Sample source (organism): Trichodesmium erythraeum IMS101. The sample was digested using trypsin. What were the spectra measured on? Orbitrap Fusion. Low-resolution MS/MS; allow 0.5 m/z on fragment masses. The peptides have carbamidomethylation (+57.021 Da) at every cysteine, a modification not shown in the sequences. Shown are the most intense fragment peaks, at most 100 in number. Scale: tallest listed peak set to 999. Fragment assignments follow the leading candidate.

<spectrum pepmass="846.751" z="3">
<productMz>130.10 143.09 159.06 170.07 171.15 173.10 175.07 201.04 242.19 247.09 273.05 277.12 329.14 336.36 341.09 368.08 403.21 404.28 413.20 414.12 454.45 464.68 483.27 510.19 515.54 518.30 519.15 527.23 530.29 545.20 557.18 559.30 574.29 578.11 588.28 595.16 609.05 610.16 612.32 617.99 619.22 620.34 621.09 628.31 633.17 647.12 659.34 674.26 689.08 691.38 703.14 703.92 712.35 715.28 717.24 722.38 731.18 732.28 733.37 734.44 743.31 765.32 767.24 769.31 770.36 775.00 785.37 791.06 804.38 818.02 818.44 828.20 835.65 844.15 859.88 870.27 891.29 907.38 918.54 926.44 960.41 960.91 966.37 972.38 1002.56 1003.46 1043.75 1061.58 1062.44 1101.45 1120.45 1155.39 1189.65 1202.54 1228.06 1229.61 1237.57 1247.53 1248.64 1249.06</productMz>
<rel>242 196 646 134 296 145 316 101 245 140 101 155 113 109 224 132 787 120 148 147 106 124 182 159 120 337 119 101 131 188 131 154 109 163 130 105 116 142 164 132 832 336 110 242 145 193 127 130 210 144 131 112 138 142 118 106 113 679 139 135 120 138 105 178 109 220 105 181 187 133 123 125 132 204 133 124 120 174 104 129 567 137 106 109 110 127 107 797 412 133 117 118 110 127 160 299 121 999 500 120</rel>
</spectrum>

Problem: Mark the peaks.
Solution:
- y1, 175.07
- y3, 403.21
- y4, 518.30
- y5, 619.22
- y6, 732.28
- y9, 1061.58
- y10, 1247.53
- y13++, 775.00
- y15++, 918.54
- b2, 171.15
- b3, 242.19
- b6, 545.20
- b9, 804.38
- y10-H2O, 1229.61
- b6-H2O, 527.23
- b10-H2O, 972.38
- a2, 143.09
- y8 or b18++, 960.41
- imm(W), 159.06
- y3 iso1, 404.28
- y4 iso1, 519.15
- y5 iso1, 620.34
- y6 iso1, 733.37
- y9 iso1, 1062.44
- y10 iso1, 1248.64

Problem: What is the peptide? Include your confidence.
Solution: VAAESSTGTWTTVWTDLLTDLDR, probability 0.99